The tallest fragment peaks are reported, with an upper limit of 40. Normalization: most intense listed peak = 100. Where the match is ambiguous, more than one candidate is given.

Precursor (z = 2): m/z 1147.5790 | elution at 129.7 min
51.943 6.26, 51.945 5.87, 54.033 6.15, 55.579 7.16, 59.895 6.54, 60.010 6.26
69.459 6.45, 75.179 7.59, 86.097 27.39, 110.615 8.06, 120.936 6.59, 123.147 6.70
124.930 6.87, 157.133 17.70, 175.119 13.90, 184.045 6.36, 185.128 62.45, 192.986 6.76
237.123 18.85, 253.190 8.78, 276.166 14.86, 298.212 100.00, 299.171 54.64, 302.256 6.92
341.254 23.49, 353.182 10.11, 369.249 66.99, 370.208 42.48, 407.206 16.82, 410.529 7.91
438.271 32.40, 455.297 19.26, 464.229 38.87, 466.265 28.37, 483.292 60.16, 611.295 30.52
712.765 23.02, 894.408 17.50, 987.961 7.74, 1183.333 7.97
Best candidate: AILANPSTYEILNPADFGMTR
ID confidence: near certain, 99%
Precursor error: +0.9 ppm; Share of listed intensity explained: 73%; Cleavages seen: 10 of 20; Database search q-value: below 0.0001; Species: Cryptococcus neoformans; Neutral mass: 2293.143 Da; Order not fixed by the main ion series: A1-I2, P6-N13, P14-D16
Peak assignments:
51.943 6.26 = none, 51.945 5.87 = none, 54.033 6.15 = none, 55.579 7.16 = none, 59.895 6.54 = none, 60.010 6.26 = none
69.459 6.45 = none, 75.179 7.59 = none, 86.097 27.39 = immonium L/I, 110.615 8.06 = none, 120.936 6.59 = none, 123.147 6.70 = none
124.930 6.87 = none, 157.133 17.70 = a2, 175.119 13.90 = y1, 184.045 6.36 = none, 185.128 62.45 = b2, 192.986 6.76 = none
237.123 18.85 = none, 253.190 8.78 = none, 276.166 14.86 = y2, 298.212 100.00 = b3, 299.171 54.64 = internal LAN, 302.256 6.92 = none
341.254 23.49 = a4, 353.182 10.11 = none, 369.249 66.99 = b4, 370.208 42.48 = none, 407.206 16.82 = y3, 410.529 7.91 = none
438.271 32.40 = internal ILNP, 455.297 19.26 = a5, 464.229 38.87 = y4, 466.265 28.37 = b5-NH3, 483.292 60.16 = b5, 611.295 30.52 = y5
712.765 23.02 = none, 894.408 17.50 = y8, 987.961 7.74 = none, 1183.333 7.97 = none

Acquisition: The sample originates from Cryptococcus neoformans VNI. Experimental condition: strain: clinical isolate 2807 (VNI); material: cytoplasmic protein extract of yeast cells; medium: minimal medium. Enzyme: trypsin. Which instrument? Q Exactive HF.